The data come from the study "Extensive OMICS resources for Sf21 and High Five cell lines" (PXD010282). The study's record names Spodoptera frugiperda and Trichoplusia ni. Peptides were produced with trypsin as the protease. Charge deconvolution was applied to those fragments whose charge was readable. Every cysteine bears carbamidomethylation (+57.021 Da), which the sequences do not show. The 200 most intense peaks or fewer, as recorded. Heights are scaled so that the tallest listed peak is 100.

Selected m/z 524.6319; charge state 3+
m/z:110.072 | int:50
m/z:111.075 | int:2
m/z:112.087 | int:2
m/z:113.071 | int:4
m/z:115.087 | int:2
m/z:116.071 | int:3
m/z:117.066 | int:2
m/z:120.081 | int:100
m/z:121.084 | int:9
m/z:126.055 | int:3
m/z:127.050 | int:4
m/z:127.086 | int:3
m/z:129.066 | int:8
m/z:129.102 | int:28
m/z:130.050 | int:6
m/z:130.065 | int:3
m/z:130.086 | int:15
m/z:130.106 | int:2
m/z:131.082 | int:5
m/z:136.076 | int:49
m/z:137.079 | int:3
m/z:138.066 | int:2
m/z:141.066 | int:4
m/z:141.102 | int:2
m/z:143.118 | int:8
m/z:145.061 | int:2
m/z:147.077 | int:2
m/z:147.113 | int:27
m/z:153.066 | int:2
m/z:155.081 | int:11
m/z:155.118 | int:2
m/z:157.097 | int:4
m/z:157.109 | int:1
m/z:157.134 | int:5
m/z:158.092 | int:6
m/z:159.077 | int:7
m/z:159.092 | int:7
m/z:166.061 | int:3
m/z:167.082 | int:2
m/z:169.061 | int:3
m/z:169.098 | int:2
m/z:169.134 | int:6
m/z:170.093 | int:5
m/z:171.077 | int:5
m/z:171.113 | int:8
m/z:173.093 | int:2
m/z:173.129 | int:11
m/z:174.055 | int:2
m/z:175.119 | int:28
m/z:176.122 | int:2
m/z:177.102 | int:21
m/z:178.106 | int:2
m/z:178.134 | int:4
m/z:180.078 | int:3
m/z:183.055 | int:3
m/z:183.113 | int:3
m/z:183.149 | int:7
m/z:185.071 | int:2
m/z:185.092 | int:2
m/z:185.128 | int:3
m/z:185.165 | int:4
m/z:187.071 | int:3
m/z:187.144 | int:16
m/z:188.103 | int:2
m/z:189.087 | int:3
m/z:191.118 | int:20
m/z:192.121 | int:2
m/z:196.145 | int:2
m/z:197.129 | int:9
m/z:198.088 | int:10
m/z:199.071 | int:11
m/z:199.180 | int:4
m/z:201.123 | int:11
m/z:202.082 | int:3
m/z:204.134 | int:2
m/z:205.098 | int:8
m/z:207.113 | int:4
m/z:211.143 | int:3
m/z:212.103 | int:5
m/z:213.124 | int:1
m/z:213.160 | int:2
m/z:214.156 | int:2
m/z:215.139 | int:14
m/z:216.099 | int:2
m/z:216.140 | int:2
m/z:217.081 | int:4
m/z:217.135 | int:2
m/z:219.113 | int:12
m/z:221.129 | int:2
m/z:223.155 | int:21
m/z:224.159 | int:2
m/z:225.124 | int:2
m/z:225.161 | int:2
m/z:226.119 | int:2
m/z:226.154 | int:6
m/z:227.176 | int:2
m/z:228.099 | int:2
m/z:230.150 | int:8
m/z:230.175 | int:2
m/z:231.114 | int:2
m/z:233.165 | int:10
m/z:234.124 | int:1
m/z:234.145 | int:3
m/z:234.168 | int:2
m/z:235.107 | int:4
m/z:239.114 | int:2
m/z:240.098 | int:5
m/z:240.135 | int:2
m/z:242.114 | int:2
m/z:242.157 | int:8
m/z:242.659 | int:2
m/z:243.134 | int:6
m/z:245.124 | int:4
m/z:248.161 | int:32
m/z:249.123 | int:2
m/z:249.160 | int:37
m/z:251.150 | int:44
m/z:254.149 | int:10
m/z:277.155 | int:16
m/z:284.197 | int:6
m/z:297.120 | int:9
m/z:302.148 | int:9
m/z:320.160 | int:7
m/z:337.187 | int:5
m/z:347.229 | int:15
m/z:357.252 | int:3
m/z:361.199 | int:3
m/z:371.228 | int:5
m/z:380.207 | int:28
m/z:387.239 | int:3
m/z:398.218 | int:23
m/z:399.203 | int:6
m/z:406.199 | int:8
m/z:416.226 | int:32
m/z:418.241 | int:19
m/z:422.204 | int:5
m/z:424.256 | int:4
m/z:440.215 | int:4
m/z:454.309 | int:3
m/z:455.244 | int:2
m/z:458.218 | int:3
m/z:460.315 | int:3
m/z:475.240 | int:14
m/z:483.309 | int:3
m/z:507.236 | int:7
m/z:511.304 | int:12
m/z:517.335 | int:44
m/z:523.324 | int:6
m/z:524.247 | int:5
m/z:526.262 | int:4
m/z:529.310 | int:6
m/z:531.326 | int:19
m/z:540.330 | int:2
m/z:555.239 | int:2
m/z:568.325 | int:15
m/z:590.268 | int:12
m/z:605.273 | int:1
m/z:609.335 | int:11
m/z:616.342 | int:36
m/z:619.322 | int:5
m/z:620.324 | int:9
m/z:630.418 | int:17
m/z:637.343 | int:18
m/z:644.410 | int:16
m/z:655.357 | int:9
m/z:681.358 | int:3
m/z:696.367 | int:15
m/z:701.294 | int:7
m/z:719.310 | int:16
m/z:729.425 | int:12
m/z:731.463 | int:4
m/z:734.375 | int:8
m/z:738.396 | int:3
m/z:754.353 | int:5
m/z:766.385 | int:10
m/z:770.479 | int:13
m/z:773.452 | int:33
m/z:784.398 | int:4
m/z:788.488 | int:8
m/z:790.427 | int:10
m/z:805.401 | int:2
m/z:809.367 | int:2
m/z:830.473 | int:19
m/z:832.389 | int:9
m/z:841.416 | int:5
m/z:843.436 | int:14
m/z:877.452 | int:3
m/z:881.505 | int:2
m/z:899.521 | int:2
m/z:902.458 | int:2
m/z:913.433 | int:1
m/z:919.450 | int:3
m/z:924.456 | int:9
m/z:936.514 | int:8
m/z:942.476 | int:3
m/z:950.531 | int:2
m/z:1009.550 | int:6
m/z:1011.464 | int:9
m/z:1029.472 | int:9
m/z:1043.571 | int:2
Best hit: HLFIGSEGTLGLVTK (confidence 99%)
Modifications: none
Calculated monoisotopic mass: 1570.8719 Da
Share of listed intensity explained: 36%
Bond coverage: 13 of 14
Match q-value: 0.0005
Protein's organism: Spodoptera frugiperda
Measured neutral mass: 1570.874 Da
Assignments: 110.072 -> H immonium | 111.075 -> H immonium isotope | 116.071 -> y2-NH3^2 | 120.081 -> F immonium | 121.084 -> F immonium isotope | 129.102 -> y1-H2O | 130.086 -> y1-NH3 | 147.113 -> y1 | 223.155 -> a2 | 224.159 -> a2 isotope | 230.150 -> y2-H2O | 248.161 -> y2 | 251.150 -> b2 | 284.197 -> LGL internal | 347.229 -> y3 | 371.228 -> GLVT internal | 380.207 -> b3-H2O | 398.218 -> b3 | 460.315 -> y4 | 483.309 -> a4 | 511.304 -> b4 | 517.335 -> y5 | 540.330 -> a5 | 568.325 -> b5 | 630.418 -> y6 | 637.343 -> b6-H2O | 655.357 -> b6 | 731.463 -> y7 | 766.385 -> b7-H2O | 770.479 -> y8-H2O | 784.398 -> b7 | 788.488 -> y8 | 841.416 -> b8 | 899.521 -> y9-H2O | 924.456 -> b9-H2O | 942.476 -> b9 | 1043.571 -> y11-H2O